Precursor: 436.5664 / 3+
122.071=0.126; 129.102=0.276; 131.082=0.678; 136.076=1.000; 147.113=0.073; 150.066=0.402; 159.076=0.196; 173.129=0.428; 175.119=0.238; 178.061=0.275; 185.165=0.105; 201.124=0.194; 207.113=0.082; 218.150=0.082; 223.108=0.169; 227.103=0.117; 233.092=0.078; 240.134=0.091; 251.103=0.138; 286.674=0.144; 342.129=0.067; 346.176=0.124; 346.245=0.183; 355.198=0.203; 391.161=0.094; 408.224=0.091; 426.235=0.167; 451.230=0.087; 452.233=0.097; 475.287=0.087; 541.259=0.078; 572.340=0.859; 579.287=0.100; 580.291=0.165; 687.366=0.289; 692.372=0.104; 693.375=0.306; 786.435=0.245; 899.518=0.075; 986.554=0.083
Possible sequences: {"SAYSLVDPEKAK": "confident, 99%"}
Mods: none
Calculated monoisotopic mass: 1306.6769 Da
Mass error: +0.4 ppm
Matched intensity: 65%
Species: Homo sapiens
Neutral mass: 1306.677 Da
Labelled peaks: y(1)-H2O (129.102) | a(2) (131.082) | imm. Y (136.076) | y(1) (147.113) | b(2) (159.076) | y(2)-NH3 (201.124) | y(2) (218.150) | int. YS-CO (223.108) | int. PE (227.103) | int. YS-H2O (233.092) | int. YS (251.103) | y(5)++ (286.674) | int. DPE (342.129) | y(3) (346.245) | int. PEK (355.198) | b(4)-H2O (391.161) | int. PEKA (426.235) | y(4) (475.287) | y(5) (572.340) | y(6) (687.366) | y(7) (786.435) | y(8) (899.518) | y(9) (986.554)

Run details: Material from Homo sapiens was analysed. Experimental condition: clinical group: histologically normal; time: fetal; material: liver; extract: basic reversed-phase peptide fractionation; method: basic reversed-phase fractionation, LTQ Orbitrap Elite; fraction: 21. Frag. method: HCD.